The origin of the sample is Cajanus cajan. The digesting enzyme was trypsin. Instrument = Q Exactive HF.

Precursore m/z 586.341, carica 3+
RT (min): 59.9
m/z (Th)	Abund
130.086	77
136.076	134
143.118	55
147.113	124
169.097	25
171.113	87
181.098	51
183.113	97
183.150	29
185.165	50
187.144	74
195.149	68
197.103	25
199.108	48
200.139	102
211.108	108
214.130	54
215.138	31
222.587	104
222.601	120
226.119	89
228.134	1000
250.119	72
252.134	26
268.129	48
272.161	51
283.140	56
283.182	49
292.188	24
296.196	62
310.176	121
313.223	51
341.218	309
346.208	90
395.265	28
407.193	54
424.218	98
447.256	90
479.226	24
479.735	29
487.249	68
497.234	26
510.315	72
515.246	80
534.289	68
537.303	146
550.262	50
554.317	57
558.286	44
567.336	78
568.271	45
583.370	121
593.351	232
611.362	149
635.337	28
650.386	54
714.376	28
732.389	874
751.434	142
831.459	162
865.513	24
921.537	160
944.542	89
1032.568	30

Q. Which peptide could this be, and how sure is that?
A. GRKPATPQGLTILNYK 99%

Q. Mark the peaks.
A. 341.218 int ILN; 593.351 b6-H2O; 921.537 y8; 611.362 b6; 537.303 y4; 751.434 y6; 136.076 Y immonium; 147.113 y1; 583.370 a6; 310.176 y2; 424.218 y3; 567.336 y15^3; 130.086 y1-NH3; 510.315 b5; 554.317 b11^2; 283.140 int PQG; 650.386 y5; 407.193 y3-NH3; 214.130 b2; 272.161 int GLT; 1032.568 y9-NH3; 197.103 b2-NH3